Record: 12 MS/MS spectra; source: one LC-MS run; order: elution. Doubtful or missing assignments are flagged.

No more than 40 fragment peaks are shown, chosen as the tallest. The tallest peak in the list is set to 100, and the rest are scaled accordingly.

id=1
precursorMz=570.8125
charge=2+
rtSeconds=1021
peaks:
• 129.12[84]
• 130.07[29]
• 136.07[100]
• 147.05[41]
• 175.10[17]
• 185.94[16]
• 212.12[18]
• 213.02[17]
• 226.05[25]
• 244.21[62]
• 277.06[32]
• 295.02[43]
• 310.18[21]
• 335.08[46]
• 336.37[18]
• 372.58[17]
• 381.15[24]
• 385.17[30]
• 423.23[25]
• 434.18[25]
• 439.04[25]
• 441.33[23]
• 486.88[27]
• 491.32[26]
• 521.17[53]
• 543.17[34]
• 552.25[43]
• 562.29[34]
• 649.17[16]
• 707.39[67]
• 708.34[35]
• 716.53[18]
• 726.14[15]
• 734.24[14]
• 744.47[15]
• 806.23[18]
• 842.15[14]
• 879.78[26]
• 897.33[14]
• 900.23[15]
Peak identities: y1 (147.05), y2 (244.21), y3 (381.15), y6 (707.39), b3 (335.08), b4 (434.18), b8 (897.33), y1-H2O (129.12), y2-H2O (226.05), y6 iso1 (708.34)
Interpretation: YGNVNIVHPK (99%)
Modifications: none | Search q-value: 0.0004 | Protein: Phosphoserine aminotransferase (XELAEV_18006921mg, A0A974I477) | Organism: Xenopus laevis | Measured neutral mass: 1139.610 Da

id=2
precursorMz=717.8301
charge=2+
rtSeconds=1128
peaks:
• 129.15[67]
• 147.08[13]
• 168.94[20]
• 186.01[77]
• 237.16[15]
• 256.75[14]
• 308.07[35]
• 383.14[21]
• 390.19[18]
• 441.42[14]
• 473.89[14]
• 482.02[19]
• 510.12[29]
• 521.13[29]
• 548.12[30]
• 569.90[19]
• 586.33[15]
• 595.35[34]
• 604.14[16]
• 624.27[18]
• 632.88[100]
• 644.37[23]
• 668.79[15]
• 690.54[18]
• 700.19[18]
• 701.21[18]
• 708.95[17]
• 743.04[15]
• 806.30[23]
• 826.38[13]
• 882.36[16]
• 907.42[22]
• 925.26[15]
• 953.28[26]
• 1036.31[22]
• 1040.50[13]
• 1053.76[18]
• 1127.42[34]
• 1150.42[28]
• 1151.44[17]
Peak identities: y1 (147.08), y3 (390.19), y4 (521.13), y7 (806.30), y8 (907.42), y9 (1036.31), y10 (1150.42), b2 (186.01), y1-H2O (129.15), b2-NH3 (168.94), b5-H2O (510.12), p-H2O++ (708.95), y10 iso1 (1151.44)
Interpretation: GQVNETGEVMNEK (99%)
Modifications: none | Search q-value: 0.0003 | Measured neutral mass: 1433.646 Da

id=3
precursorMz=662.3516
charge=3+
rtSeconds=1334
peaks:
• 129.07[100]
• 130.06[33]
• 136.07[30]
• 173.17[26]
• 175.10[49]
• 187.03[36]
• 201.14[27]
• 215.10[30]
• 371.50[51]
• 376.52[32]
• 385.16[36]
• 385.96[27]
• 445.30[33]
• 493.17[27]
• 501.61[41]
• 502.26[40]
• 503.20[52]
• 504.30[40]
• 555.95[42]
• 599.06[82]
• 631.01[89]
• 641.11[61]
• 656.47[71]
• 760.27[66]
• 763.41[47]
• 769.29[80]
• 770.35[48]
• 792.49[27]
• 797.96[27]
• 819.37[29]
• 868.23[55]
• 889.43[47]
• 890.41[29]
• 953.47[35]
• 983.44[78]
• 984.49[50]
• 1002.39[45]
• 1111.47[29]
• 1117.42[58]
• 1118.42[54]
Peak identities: y1 (175.10), y4 (503.20), y5 (631.01), y6 (760.27), y7 (889.43), y7++ (445.30), y8 (1002.39), y8++ (501.61), y9 (1117.42), b5 (641.11), b6 (769.29), b6++ (385.16), b7 (868.23), b8 (983.44), a1 (129.07), y8-NH3++ or y8-H2O++ (493.17), p-H2O+++ (656.47), b6 iso1 (770.35), y7 iso1 (890.41), b8 iso1 (984.49)
Interpretation: RLQENQVDLEEKQSLR (99%)
Modifications: none | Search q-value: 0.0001 | Measured neutral mass: 1984.033 Da

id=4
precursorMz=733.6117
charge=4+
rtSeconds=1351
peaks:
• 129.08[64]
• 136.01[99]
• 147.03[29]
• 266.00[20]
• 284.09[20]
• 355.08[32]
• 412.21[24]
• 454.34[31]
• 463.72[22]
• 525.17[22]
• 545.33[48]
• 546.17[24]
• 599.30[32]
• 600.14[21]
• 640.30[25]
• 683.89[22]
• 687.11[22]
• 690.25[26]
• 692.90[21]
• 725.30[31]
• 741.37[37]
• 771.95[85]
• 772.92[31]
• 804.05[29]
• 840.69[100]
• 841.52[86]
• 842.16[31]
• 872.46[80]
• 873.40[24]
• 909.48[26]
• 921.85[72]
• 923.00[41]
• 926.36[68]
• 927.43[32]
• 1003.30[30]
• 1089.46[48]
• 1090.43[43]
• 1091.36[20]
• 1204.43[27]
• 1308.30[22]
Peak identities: y1 (147.03), y3 (412.21), y4 (525.17), y5 (640.30), y6 (741.37), y8 (926.36), y8++ (463.72), y9 (1089.46), y9++ (545.33), y14++ (771.95), b18++ (872.46), b25+++ (840.69), y1-H2O (129.08), y8-NH3 (909.48), a7 (690.25), b19++ or y17++ (921.85), b10 or b20++ (1003.30), Imm-Y (136.01), y8 iso1 (927.43)
Interpretation: SSSYVHGGLDSNGKPADAVYGQTDIHKK (90%)
Modifications: none | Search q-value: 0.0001 | Protein: GTPase activating protein (SH3 domain) binding protein 1 L homeolog isoform X1 (g3bp1.L, A0A8J0UF42) | Organism: Xenopus laevis | Measured neutral mass: 2930.418 Da

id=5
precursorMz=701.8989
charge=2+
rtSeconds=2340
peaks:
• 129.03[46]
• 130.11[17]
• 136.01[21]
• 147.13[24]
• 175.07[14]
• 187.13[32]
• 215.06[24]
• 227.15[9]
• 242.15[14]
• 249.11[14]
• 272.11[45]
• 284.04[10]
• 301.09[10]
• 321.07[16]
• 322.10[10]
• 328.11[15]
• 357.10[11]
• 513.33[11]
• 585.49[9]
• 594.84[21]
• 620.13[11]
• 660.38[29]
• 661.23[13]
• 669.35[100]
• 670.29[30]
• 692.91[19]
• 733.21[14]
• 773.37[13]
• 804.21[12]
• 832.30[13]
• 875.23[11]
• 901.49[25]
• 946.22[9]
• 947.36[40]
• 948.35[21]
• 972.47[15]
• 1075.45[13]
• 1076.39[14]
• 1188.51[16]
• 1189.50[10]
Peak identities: y1 (175.07), y8 (832.30), y9 (947.36), y10 (1075.45), y11 (1188.51), y11++ (594.84), b2 (215.06), b3 (328.11), b7 (773.37), y7-H2O++ (357.10), a2 (187.13), p-H2O++ (692.91), y9 iso1 (948.35), y11 iso1 (1189.50)
Interpretation: TILKDTTVEGLGR (99%)
Modifications: none | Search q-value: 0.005 | Measured neutral mass: 1401.783 Da

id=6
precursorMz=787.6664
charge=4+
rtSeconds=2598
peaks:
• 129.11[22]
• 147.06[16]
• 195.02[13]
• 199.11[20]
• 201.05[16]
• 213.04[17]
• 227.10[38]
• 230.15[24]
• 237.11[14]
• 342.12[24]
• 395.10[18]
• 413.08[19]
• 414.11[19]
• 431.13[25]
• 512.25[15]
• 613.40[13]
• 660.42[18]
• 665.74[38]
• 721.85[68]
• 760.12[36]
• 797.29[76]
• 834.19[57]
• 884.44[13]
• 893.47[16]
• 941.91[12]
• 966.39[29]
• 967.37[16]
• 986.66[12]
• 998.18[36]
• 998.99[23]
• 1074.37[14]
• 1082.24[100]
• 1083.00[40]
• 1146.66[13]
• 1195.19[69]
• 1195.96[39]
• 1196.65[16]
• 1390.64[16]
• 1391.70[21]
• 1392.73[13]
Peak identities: y1 (147.06), y8 (966.39), y12 (1390.64), y13++ (760.12), y17++ (998.18), y17+++ (665.74), y19+++ (721.85), y20++ (1146.66), y21++ (1195.19), y21+++ (797.29), b4 (431.13), y1-H2O (129.11), b2-H2O (213.04), b3-H2O (342.12), b4-H2O (413.08), b5-H2O (512.25), y19++ or b10 (1082.24)
Interpretation: ETEAVTQPEPAPEIHKPDIVPPRNQINK (90%)
Modifications: none | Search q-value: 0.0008 | Protein: Y-box-binding protein 2-B (ybx2-b, P45441) | Organism: Xenopus laevis | Measured neutral mass: 3146.636 Da

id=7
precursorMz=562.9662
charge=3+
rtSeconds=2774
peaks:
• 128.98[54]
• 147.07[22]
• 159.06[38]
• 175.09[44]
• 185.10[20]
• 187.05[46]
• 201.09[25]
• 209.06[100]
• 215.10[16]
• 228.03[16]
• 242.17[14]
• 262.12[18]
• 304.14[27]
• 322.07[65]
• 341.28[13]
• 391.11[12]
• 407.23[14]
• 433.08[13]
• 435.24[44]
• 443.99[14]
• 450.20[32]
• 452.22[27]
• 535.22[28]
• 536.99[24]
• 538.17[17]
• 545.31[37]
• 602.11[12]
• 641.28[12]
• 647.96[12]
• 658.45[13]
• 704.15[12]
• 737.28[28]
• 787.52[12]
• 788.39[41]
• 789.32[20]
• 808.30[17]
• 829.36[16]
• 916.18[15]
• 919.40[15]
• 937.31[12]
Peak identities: y1 (175.09), y2 (304.14), y7 (788.39), y13++ (737.28), y14++ (787.52), b2 (215.10), b6 (658.45), b8++ (450.20), b6-NH3 (641.28), b12-H2O++ (647.96), a2 (187.05), y7 iso1 (789.32)
Interpretation: ITTDINLQPMKGAER (50%) or LTTDLNLQPMKGAER (50%)
Measured neutral mass: 1685.877 Da

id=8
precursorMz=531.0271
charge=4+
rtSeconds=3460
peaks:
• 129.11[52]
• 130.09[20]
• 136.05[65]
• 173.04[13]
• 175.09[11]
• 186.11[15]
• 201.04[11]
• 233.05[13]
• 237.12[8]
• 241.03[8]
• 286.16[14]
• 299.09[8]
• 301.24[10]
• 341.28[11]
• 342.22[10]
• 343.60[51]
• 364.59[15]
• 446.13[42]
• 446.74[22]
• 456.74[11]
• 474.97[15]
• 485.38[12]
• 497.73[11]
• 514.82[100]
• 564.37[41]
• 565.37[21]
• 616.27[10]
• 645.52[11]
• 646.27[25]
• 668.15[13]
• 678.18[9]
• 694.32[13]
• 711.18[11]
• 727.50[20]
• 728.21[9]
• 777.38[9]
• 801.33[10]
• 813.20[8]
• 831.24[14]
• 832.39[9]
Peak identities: y1 (175.09), y7++ (446.13), y8++ (514.82), y8+++ (343.60), y9++ (564.37), y10++ (646.27), y11++ (727.50), y11+++ (485.38), b6 (668.15), b7 (831.24), b8++ (497.73), b10++ (616.27), b7-H2O (813.20), Imm-Y (136.05), b7 iso1 (832.39)
Interpretation: (-17.03)-QLGKEEYYVHYIGLNRR (90%)
Modifications: cyclisation to pyroglutamate on the N-terminus | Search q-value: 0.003 | Measured neutral mass: 2120.079 Da

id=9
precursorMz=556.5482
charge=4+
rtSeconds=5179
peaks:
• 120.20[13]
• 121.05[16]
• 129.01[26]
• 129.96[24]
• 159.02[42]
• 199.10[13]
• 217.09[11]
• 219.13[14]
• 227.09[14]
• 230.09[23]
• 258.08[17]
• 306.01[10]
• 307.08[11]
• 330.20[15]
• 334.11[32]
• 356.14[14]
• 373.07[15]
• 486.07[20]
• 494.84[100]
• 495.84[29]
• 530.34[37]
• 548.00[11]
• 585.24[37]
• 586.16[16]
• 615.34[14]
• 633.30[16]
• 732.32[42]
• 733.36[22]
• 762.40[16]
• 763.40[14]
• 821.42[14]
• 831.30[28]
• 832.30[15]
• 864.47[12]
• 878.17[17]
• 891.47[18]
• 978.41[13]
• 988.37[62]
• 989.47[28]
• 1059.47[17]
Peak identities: y6 (633.30), y7 (762.40), y8 (891.47), y9 (988.37), y9++ (494.84), y9+++ (330.20), y10 (1059.47), y10++ (530.34), b2 (258.08), b3 (373.07), b5 (585.24), b6 (732.32), b8 (978.41), y1-H2O (129.01), y2-NH3 (217.09), y6-H2O (615.34), b3-NH3 (356.14), a2 (230.09), b7 or b14++ (831.30), Imm-W (159.02), b5 iso1 (586.16), b6 iso1 (733.36), y9 iso1 (989.47)
Interpretation: KEDLVFVFWAPEEASLKSK (99%)
Modifications: none | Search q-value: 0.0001 | Measured neutral mass: 2222.164 Da

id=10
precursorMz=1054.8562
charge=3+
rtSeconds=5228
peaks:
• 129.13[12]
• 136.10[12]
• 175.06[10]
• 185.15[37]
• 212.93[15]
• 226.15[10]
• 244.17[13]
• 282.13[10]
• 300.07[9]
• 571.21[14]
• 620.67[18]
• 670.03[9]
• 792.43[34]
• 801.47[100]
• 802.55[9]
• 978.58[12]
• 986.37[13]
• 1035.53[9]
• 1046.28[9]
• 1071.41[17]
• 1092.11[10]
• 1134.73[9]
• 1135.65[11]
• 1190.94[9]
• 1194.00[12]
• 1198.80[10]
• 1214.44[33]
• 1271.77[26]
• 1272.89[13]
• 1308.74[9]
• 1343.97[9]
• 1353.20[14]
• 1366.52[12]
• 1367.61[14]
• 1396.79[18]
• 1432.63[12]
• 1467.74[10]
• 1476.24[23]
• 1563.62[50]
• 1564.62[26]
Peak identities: y9 (1071.41), y16++ (986.37), y17++ (1035.53), y21++ (1214.44), y22++ (1271.77), y23++ (1353.20), y24++ (1396.79), y25++ (1432.63), b2 (212.93), b3 (300.07), y1-H2O (129.13), b3-H2O (282.13), a2 (185.15), Imm-Y (136.10)
Interpretation: LVSASYDGTAQVWDVLQEEPLSNYRGHK (90%)
Modifications: none | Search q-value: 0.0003 | Measured neutral mass: 3161.547 Da

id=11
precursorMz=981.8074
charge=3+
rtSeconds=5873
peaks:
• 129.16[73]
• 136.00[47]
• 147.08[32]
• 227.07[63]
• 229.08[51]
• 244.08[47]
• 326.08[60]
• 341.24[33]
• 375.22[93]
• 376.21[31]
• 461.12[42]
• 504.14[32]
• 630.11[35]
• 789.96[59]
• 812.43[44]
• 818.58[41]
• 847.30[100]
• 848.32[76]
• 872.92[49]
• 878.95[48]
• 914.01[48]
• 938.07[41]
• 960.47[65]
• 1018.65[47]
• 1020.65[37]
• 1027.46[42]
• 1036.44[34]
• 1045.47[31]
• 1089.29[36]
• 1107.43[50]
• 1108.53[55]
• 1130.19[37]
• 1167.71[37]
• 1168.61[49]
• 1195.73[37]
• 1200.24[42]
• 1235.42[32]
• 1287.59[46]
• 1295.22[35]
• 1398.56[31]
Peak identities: y1 (147.08), y3 (375.22), y9 (847.30), y10 (960.47), b5 (504.14), b13 (1398.56), b23++ (1200.24), y11 or b11 (1107.43), b12 or b24++ (1235.42), Imm-Y (136.00), y3 iso1 (376.21)
Interpretation: SDGPFSDESKGQYPEVIFLGTGSAVPMK (90%)
Modifications: none | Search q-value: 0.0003 | Measured neutral mass: 2942.400 Da

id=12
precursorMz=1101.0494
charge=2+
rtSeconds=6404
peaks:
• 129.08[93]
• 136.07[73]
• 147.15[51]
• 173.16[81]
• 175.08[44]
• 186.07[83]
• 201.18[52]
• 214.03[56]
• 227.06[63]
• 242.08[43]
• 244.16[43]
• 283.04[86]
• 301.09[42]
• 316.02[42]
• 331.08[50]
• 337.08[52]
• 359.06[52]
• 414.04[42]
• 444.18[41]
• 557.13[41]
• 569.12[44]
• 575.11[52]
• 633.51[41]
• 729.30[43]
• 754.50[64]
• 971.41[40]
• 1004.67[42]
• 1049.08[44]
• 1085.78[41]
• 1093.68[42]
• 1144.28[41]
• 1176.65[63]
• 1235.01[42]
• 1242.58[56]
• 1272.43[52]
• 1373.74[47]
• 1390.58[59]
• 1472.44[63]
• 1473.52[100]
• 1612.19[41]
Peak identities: y1 (147.15), y8 (971.41), y11 (1272.43), y13 (1472.44), b2 (214.03), b3 (301.09), b7 (729.30), y1-H2O (129.08), b3-H2O (283.04), b4-H2O (414.04), a2 (186.07)
Interpretation: NVSMIALSIDSVEDHLGWSK (90%)
Modifications: none | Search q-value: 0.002 | Protein: Peroxiredoxin-6 (prdx6.S, Q7SYQ4) | Organism: Xenopus laevis | Measured neutral mass: 2200.084 Da

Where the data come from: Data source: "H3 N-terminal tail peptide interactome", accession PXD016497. The material is from Xenopus laevis. Experimental condition: material: egg extract; extract: biotinylated H3.3 N-terminal tail peptide pull-down, streptavidin beads. Digested with trypsin. Spectra from Orbitrap Fusion, fragmentation method HCD. Fragment masses are of low resolution, good to about 0.5 m/z.